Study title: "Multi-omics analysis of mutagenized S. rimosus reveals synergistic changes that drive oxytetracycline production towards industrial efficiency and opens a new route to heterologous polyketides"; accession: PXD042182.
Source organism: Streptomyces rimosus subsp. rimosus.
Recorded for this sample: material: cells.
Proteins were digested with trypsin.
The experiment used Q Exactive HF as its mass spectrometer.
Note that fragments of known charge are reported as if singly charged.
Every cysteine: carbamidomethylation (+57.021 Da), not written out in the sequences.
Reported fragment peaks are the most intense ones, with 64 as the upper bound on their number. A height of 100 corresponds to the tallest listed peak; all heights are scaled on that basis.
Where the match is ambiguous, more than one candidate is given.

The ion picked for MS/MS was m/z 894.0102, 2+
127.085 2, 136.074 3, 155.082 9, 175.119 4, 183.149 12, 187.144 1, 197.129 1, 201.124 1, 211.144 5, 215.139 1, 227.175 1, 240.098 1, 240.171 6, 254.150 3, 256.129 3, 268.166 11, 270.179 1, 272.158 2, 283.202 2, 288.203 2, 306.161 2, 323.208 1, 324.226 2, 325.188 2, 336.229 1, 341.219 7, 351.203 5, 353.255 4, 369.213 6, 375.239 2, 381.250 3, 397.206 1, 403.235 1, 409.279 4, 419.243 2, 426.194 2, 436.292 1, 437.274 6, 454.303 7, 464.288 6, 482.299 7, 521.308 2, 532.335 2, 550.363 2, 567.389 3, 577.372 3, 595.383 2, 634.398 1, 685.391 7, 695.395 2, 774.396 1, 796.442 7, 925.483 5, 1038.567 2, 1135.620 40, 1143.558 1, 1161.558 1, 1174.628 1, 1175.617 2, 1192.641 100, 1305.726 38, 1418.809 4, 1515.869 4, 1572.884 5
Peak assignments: 175.12 (y1 +R), 306.16 (y2 +M), 419.24 (y3 +L), 532.34 (y4 +L), 695.40 (y5 +Y), 796.44 (y6 +T), 925.48 (y7 +E), 1038.57 (y8 +L), 1135.62 (y9 +P), 1192.64 (y10 +G), 1305.73 (y11 +L), 1418.81 (y12 +I), 1515.87 (y13 +P), 1572.88 (y14 +G), 215.14 (b2 +LT), 272.16 (b3 +G), 369.21 (b4 +P), 482.30 (b5 +I), 595.38 (b6 +L), 1174.63 (y10-H2O), 1175.62 (y10-NH3), 197.13 (b2-H2O), 254.15 (b3-H2O), 351.20 (b4-H2O), 464.29 (b5-H2O), 577.37 (b6-H2O), 634.40 (b7-H2O), 187.14 (a2), 341.22 (a4), 454.30 (a5), 567.39 (a6), 127.09 (int(GP-CO)), 155.08 (int(GP)), 183.15 (int(PI-CO)), 211.14 (int(PI)), 227.18 (int(IL)), 256.13 (int(TGP)), 268.17 (int(GPI)), 324.23 (int(PIL)), 381.25 (int(GPIL)), 397.21 (int(GPLE)), 136.07 (immonium Y)
Sequence: LTGPILGPLETYLLMR
Conf.: 0.99
Other contenders: nothing close
Error: -0.2 ppm
Source protein: Cystathionine gamma-synthase (metB3, A0ABY3ZDI7)
Protein positions: 251-266
Protein's organism: Streptomyces rimosus